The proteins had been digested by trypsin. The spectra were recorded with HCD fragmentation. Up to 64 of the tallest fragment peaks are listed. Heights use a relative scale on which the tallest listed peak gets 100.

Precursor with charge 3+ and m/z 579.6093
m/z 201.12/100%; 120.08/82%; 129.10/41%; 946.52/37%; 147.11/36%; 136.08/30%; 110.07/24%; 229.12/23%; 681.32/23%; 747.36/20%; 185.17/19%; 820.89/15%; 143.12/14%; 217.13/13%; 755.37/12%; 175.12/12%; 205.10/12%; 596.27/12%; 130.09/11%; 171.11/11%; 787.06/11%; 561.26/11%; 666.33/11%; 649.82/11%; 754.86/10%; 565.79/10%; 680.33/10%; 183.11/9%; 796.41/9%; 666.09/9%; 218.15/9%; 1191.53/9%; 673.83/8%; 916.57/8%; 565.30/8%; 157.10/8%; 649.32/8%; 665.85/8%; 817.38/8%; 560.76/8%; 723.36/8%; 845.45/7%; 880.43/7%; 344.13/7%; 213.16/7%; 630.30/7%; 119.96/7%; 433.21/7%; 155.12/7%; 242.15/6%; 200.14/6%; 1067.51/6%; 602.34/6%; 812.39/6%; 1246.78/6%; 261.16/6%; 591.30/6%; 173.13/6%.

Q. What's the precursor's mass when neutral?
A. Applying (m/z − 1.00728) × 3 yields 1735.806 Da.

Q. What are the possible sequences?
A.
1) DLFGLASSEHDLSM(+15.99)AK (0.99)

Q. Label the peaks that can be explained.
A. {"147.11": "y1", "218.15": "y2", "565.30": "y5", "680.33": "y6", "817.38": "y7", "1191.53": "y11", "596.27": "y11++", "681.32": "y13++", "754.86": "y14++", "229.12": "b2", "433.21": "b4", "129.10": "y1-H2O", "130.09": "y1-NH3", "200.14": "y2-H2O", "201.12": "a2", "143.12": "internal-GL-CO", "171.11": "internal-GL", "205.10": "internal-FG", "242.15": "internal-GLA", "261.16": "internal-LF", "110.07": "imm(H)", "120.08": "imm(F)"}

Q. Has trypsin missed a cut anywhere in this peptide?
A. Zero missed sites.

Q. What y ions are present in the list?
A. y1, y2, y5, y6, y7, y11, y13 and y14.

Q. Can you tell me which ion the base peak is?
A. m/z 201.12 is assigned as a2, that is, the first 2 residues (DL), charge 1+, minus CO.

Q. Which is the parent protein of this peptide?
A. DCC-interacting protein 13-beta (Appl2, Q8K3G9, Mus musculus), residues 131 to 146.